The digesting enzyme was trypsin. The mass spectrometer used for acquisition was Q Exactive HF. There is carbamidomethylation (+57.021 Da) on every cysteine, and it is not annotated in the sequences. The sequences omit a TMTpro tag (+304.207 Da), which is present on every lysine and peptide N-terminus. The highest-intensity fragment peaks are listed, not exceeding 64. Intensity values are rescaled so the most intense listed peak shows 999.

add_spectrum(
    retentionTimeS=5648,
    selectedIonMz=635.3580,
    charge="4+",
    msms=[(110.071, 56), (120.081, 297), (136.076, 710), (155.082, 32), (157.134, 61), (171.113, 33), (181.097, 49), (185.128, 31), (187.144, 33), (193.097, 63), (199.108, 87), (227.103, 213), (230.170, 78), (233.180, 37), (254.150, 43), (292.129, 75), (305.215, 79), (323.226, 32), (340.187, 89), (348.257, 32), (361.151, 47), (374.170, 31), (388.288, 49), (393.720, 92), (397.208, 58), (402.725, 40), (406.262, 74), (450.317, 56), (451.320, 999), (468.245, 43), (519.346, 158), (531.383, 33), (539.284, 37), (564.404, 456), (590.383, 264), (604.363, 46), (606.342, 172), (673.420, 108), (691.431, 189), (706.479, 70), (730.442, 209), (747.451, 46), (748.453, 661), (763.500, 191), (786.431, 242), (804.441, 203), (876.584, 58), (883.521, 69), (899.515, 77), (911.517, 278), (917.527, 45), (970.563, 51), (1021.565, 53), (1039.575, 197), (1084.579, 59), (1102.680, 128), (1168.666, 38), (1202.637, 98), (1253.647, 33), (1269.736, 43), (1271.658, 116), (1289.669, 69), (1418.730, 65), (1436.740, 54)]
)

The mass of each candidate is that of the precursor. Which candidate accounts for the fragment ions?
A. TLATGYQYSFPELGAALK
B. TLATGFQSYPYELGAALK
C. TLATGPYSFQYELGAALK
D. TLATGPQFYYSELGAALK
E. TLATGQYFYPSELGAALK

Option A. The counts of b and y ions that match are 16 for A, 10 for B, 10 for C, 10 for D and 11 for E.

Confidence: confident, 99%
Assignments: 120.081 (immonium F); 136.076 (immonium Y); 157.134 (internal-LA-CO); 171.113 (internal-LG); 185.128 (internal-LA); 199.108 (internal-PE-CO); 227.103 (internal-PE); 292.129 (internal-YQ); 305.215 (intact tag); 340.187 (internal-PEL); 374.170 (internal-FPE); 397.208 (internal-PELG); 406.262 (b1); 451.320 (y1); 468.245 (internal-PELGA); 519.346 (b2); 539.284 (internal-PELGAA); 564.404 (y2); 590.383 (b3); 673.420 (b4-H2O); 691.431 (b4); 706.479 (y4); 730.442 (b5-H2O); 748.453 (b5); 763.500 (y5); 876.584 (y6); 883.521 (a6); 911.517 (b6); 1021.565 (b7-H2O); 1039.575 (b7); 1102.680 (y8); 1202.637 (b8); 1271.658 (b9-H2O); 1289.669 (b9); 1418.730 (b10-H2O); 1436.740 (b10)